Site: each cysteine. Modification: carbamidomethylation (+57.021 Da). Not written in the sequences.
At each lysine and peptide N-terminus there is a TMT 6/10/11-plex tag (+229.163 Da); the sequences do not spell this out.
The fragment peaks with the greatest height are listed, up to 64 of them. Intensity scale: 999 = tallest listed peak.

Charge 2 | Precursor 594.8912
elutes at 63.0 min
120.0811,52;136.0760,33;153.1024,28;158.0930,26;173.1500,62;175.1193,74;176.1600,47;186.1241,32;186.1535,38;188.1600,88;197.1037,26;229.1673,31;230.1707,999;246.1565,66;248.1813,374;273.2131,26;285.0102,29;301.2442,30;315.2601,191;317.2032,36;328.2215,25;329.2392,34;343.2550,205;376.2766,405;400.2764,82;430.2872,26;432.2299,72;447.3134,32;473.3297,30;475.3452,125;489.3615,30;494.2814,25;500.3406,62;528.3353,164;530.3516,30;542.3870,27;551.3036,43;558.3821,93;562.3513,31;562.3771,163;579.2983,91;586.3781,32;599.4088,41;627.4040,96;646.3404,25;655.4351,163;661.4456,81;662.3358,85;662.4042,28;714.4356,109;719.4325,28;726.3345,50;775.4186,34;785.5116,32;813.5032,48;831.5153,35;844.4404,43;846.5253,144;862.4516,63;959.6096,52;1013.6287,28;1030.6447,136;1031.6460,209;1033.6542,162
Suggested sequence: LGQVSVK
Assignment confidence: secure, 98%
Next best: none in contention
Modifications: only the fixed ones
Calculated mass: 1187.7644 Da
Intensity explained: 51%
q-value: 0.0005
Neutral mass: 1187.768 Da
Fragment ions:
- y1, 376.2766
- y2, 475.3452
- y3, 562.3771
- y4, 661.4456
- y6, 846.5253
- b1, 343.2550
- b2, 400.2764
- b3, 528.3353
- b4, 627.4040
- b5, 714.4356
- b6, 813.5032
- a1, 315.2601
- a3, 500.3406
- a4, 599.4088
- a6, 785.5116
- precursor-NH3^2, 586.3781
- intact tag, 230.1707

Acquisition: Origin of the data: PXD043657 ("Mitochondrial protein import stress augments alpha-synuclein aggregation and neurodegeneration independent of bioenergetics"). Source species: Mus musculus. Experimental condition: material: spinal cord, Triton X-100 insoluble fraction; extract: 0.5% Triton X-100 insoluble fraction. Peptides were generated by digestion with trypsin. Mass spectrometer: Orbitrap Fusion Lumos.